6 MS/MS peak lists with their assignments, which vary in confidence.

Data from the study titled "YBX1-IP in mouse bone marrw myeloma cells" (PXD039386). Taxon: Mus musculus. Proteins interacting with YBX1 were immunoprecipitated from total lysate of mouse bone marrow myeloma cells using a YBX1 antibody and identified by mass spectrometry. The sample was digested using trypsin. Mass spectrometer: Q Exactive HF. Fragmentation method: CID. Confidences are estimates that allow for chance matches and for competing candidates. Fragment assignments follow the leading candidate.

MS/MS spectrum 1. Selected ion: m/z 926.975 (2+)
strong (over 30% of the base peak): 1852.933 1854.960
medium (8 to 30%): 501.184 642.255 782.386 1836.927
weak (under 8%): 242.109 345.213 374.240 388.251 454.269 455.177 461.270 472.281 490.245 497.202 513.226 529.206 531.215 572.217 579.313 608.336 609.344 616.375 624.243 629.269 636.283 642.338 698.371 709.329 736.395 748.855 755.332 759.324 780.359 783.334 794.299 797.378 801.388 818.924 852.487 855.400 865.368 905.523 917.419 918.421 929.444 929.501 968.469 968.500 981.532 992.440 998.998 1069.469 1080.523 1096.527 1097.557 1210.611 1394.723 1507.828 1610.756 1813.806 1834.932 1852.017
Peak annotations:
388.251 y3
616.375 y5
759.324 b7
818.924 y14++
852.487 y7
981.532 y8
1394.723 y12
1507.828 y13
1852.933 precursor
First choice: SEELGQDLEHVEVLQK
Assignment confidence: 75%
Could also be: something unlisted, 25%
Precursor neutral mass: 1851.935 Da

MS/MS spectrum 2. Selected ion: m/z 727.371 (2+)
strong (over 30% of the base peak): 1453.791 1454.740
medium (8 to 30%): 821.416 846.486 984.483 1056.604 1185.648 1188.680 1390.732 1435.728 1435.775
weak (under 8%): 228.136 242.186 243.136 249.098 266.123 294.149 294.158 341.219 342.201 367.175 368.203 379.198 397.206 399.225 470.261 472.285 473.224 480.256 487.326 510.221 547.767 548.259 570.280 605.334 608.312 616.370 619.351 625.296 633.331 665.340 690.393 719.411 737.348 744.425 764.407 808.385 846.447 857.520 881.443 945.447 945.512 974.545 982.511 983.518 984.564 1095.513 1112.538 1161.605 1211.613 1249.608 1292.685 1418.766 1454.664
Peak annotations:
243.136 b2
342.201 b3
470.261 b4
547.767 y9-H2O++
548.259 y9-NH3++
605.334 a5
625.296 y5
633.331 b5
821.416 y7
984.483 y8
1095.513 y9-NH3
1112.538 y9
1211.613 y10
First choice: ELVQYPVEHPDK
Assignment confidence: 70%
Could also be: something unlisted, 30%
Precursor neutral mass: 1452.727 Da

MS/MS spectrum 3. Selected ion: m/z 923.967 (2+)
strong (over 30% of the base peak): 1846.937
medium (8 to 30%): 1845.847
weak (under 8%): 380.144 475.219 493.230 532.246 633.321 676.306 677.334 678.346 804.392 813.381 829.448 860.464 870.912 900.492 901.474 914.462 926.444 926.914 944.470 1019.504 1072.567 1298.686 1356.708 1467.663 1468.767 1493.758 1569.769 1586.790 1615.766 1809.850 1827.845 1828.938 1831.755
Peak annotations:
633.321 y5
676.306 b5
829.448 y7
944.470 y8
1072.567 y9
1569.769 y13-NH3
1586.790 y13
1846.937 precursor
First choice: IFWNDVKDPVSIEER
Assignment confidence: 90%
Precursor neutral mass: 1845.919 Da
Peptide ends: one end was not made by the enzyme
Residues whose order the peaks leave open: I1-F2, W3-D5, P9-V10, S11-R15

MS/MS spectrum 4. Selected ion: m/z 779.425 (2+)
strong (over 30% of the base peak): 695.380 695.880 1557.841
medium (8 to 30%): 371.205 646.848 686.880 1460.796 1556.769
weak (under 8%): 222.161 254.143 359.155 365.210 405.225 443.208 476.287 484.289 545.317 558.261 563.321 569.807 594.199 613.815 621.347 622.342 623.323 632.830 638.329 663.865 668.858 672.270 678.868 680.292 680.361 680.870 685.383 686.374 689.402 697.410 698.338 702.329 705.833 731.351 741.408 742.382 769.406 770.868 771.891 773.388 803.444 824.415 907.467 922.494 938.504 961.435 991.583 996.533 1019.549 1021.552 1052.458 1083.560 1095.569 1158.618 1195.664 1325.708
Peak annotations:
371.205 y3
476.287 b5
484.289 y4
545.317 b6-H2O
563.321 b6
621.347 y5
646.848 y12++
686.374 y13-H2O++
695.380 y13++
695.880 y13++ isotope
803.444 y7-H2O
824.415 b9
1460.796 y14
1557.841 precursor
First choice: PAPPLSSSSLHIHSK
Assignment confidence: 99%
Precursor neutral mass: 1556.835 Da
Peptide ends: one end was not made by the enzyme
Residues whose order the peaks leave open: P4-L5, H13-K15

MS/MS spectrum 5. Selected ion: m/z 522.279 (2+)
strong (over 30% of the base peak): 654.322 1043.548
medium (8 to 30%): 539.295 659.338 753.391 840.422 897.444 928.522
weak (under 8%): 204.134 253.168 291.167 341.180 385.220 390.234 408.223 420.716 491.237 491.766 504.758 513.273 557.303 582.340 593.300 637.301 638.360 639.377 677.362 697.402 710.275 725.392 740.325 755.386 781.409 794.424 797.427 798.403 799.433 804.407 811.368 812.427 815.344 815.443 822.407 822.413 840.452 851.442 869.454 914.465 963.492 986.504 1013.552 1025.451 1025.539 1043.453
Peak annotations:
204.134 y2
291.167 y3
385.220 b3
390.234 y4
408.223 y8++
420.716 b8++
513.273 precursor-H2O++
539.295 b5
637.301 b6-NH3
654.322 b6
659.338 y7
725.392 a7
753.391 b7
797.427 y8-H2O
812.427 a8
815.443 y8
822.413 b8-H2O
840.422 b8
869.454 a9
897.444 b9
928.522 y9
1043.548 precursor
First choice: DLRPGDVSGK
Assignment confidence: 99%
Precursor neutral mass: 1042.543 Da
Peptide ends: one end was not made by the enzyme
Residues whose order the peaks leave open: P4-G5

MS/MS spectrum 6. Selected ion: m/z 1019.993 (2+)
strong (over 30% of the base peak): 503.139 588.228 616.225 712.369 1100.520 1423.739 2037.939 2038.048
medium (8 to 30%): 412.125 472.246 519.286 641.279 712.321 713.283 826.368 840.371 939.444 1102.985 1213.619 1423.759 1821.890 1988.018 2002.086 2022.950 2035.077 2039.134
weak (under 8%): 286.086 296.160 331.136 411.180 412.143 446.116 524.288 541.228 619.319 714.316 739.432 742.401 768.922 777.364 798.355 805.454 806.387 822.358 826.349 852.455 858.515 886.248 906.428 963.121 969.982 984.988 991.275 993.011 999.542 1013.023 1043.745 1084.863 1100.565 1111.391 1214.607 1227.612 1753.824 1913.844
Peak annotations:
286.086 b3
446.116 b4
503.139 b5
588.228 a6
616.225 b6
712.369 y13++
713.283 b7
768.922 y14++
777.364 y7
826.368 b8
906.428 y8
939.444 b9
1100.520 y10
1213.619 y11
1423.739 y13
First choice: C(+39.99)AAC(+57.02)GLPILPPEGSDETIR
Assignment confidence: 70%
Could also be: something unlisted, 30%
Precursor neutral mass: 2037.971 Da